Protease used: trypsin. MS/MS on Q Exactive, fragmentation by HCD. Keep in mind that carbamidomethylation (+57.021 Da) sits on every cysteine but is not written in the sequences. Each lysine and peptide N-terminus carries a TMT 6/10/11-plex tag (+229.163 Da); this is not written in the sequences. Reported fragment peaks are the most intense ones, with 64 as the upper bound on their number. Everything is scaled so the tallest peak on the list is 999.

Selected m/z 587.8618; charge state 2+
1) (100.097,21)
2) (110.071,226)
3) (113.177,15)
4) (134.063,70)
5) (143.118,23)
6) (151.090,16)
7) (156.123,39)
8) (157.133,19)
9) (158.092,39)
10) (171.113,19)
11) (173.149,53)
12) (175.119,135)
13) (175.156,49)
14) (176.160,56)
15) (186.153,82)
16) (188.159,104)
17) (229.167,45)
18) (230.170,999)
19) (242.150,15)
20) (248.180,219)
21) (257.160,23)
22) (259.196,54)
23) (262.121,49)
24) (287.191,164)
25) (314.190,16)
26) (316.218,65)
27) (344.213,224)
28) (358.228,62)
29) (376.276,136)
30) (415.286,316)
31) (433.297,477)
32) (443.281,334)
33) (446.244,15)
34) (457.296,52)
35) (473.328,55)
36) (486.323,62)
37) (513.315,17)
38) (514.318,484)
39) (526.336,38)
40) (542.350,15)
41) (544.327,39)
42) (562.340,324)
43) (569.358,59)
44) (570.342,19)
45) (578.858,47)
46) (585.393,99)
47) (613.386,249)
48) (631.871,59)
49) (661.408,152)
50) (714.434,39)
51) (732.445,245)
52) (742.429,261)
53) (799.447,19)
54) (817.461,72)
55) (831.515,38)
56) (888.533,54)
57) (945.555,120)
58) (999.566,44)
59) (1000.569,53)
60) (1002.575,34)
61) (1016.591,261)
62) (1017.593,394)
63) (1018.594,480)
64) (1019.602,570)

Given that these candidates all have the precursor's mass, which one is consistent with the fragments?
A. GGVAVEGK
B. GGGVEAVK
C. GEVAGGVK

Best fit: A

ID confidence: confident, 99%
Annotated peaks: 143.118 -> internal-VA-CO, 171.113 -> internal-VA, 230.170 -> whole tag, 259.196 -> a1, 287.191 -> b1, 316.218 -> a2, 344.213 -> b2, 376.276 -> y1, 415.286 -> a3, 433.297 -> y2, 443.281 -> b3, 486.323 -> a4, 514.318 -> b4, 544.327 -> y3-H2O, 562.340 -> y3, 578.858 -> precursor-H2O^2, 585.393 -> a5, 613.386 -> b5, 661.408 -> y4, 714.434 -> y5-H2O, 732.445 -> y5, 742.429 -> b6, 799.447 -> b7, 831.515 -> y6, 888.533 -> y7